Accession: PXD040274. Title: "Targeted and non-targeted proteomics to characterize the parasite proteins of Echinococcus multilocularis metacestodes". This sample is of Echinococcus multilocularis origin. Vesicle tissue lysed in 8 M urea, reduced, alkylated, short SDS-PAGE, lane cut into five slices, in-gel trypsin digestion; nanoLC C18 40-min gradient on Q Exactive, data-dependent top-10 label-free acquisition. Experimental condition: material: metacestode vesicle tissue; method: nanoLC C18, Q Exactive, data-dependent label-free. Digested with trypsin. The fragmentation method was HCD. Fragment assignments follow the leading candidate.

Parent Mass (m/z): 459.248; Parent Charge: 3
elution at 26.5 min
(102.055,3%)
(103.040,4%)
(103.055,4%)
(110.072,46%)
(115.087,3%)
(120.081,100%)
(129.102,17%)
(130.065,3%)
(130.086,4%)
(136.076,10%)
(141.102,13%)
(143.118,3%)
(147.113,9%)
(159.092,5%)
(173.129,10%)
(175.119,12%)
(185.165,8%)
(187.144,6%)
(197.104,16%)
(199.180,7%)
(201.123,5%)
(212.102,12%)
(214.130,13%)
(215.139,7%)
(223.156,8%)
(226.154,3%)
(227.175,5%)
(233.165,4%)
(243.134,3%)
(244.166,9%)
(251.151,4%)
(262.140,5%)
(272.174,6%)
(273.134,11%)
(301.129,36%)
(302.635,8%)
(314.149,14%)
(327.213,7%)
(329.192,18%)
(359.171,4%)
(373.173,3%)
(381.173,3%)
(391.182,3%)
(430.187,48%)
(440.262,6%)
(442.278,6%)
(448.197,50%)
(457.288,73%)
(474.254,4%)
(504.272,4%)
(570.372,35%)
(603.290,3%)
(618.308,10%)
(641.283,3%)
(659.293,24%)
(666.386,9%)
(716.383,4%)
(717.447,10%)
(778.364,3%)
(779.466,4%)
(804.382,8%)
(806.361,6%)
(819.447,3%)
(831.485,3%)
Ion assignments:
110.072 → imm H
120.081 → imm F
129.102 → y1-18
130.086 → y1-17
136.076 → imm Y
147.113 → y1
212.102 → internal PN
214.130 → internal GR
226.154 → y2-18
244.166 → y2
273.134 → a2
301.129 → b2
327.213 → internal IGR
359.171 → internal FPN
430.187 → b3-18
440.262 → y4-17
448.197 → b3
457.288 → y4
570.372 → y5
641.283 → b5-18
659.293 → b5
778.364 → a6
806.361 → b6
831.485 → y7
Peptide: HYFPNFIGRPK - 0.99
Matched intensity: 67%
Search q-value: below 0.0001
Taxon: Echinococcus multilocularis
Observed mass: 1374.722 Da
Order not shown by the fragments: H1-Y2, G8-R9